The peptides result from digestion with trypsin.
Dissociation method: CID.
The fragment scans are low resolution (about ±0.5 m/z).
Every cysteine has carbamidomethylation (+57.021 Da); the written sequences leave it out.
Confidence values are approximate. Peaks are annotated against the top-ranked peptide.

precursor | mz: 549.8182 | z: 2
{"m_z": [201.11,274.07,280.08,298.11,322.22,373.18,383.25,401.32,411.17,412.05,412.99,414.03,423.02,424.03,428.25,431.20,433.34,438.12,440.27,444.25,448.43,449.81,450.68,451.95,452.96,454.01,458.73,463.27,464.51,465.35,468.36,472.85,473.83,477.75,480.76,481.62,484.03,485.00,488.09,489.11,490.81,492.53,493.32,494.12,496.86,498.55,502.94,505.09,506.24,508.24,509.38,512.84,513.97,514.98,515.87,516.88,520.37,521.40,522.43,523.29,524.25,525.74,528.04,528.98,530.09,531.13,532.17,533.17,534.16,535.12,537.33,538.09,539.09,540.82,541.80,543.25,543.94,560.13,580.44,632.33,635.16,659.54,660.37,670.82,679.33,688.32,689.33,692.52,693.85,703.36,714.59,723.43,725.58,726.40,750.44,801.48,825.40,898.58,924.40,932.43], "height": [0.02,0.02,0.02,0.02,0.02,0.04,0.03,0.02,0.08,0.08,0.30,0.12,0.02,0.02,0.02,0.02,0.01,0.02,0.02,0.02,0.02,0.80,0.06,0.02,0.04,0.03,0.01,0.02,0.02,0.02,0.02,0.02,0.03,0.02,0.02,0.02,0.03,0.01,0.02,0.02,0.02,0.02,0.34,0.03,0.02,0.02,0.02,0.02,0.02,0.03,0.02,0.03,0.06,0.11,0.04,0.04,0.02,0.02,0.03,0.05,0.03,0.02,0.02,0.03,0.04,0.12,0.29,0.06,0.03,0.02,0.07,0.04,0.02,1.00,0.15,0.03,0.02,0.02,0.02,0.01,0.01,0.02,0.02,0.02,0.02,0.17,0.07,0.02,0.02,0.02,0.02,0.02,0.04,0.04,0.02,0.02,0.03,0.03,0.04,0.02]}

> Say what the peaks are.
373.18 = y3 +VVR, 520.37 = y4 +F, 688.32 = y6 +PA, 801.48 = y7 +L, 898.58 = y8 +P, 449.81 = y8++, 493.32 = y9++ +S, 298.11 = b3 +(+42.01)-ASP, 411.17 = b4 +L, 508.24 = b5 +P, 726.40 = b7 +AF, 825.40 = b8 +V, 924.40 = b9 +V, 383.25 = a4, 540.82 = precursor-H2O++, 689.33 = y6 13C

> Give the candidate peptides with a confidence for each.
(+42.01)-ASPLPAFVVR (confidence 99%)

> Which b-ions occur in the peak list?
b3, b4, b5, b7, b8 and b9.

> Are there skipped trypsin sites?
Missed cleavages: none.

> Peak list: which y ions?
y3, y4, y6, y7, y8 and y9.